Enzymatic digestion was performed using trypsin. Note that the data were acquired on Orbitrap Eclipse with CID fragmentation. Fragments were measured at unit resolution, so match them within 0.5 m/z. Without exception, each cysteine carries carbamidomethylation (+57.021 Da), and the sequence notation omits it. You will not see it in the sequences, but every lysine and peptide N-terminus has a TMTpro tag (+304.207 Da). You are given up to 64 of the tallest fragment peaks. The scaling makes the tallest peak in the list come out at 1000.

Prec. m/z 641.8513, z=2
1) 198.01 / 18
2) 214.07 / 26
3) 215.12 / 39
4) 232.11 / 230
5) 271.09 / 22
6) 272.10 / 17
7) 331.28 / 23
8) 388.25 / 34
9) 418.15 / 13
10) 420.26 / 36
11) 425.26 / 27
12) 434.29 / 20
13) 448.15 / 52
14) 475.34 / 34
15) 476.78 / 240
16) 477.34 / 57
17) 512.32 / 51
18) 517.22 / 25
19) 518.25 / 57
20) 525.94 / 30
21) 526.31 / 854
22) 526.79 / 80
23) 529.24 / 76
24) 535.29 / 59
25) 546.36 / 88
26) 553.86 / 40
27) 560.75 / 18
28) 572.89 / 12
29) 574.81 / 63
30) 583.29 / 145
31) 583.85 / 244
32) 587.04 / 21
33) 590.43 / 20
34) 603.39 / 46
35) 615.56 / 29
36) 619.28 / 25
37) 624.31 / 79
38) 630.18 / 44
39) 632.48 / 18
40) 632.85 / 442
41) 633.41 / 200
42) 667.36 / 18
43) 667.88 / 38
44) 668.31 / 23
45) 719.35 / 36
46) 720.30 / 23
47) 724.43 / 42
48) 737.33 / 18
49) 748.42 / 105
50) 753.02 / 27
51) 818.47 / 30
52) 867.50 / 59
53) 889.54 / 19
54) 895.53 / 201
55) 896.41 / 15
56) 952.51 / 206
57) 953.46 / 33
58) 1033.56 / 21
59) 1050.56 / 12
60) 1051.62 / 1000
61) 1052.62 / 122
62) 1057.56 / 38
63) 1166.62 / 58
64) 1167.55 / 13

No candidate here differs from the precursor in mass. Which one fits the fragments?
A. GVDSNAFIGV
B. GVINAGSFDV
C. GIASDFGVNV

Pick C, GIASDFGVNV.

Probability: 0.99
Annotation:
y2 232.11
y3 331.28
y4 388.25
y5 535.29
b2 475.34
b3 546.36
b4 633.41
b5 748.42
b6 895.53
b7 952.51
b8 1051.62
y2-H2O 214.07
y2-NH3 215.12
y7-H2O 719.35
b8-H2O 1033.56
a6 867.50
precursor-H2O^2 632.85
b6 13C 896.41
b7 13C 953.46
b8 13C 1052.62